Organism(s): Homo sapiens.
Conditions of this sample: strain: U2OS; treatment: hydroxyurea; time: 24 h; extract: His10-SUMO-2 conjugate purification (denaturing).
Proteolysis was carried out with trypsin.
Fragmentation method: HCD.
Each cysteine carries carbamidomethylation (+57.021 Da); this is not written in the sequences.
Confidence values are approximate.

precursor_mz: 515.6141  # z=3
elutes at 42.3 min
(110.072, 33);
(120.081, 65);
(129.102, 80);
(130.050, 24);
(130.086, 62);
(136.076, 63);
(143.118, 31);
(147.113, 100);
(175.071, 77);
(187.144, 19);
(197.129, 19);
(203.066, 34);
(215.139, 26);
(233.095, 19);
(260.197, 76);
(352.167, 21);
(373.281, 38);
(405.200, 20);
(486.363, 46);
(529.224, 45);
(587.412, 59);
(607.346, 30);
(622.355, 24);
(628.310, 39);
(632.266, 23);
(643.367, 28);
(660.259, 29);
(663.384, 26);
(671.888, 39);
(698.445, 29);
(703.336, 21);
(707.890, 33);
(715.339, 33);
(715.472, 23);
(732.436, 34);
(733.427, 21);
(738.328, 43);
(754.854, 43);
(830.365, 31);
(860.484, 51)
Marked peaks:
147.113 y1
129.102 y1-H2O
175.071 a2
260.197 y2
130.086 y1-NH3
587.412 y5
486.363 y4
671.888 y11++
373.281 y3
203.066 b2
715.339 b6
830.365 b7
698.445 y6-NH3
215.139 internal TL
622.355 y10++
715.472 y6
197.129 internal TL-H2O
187.144 y3++
Call: DSVREQDQTLLLK
Certainty: high, 99%
PTMs: none
Mass error: -0.1 ppm
Cleavages seen: 9 of 12
Source protein: CLIP-associating protein 1 (CLASP1, Q7Z460)
Taxon: Homo sapiens
Precursor neutral mass: 1543.820 Da
Stretches of unproven order: D1-S2, R4-Q6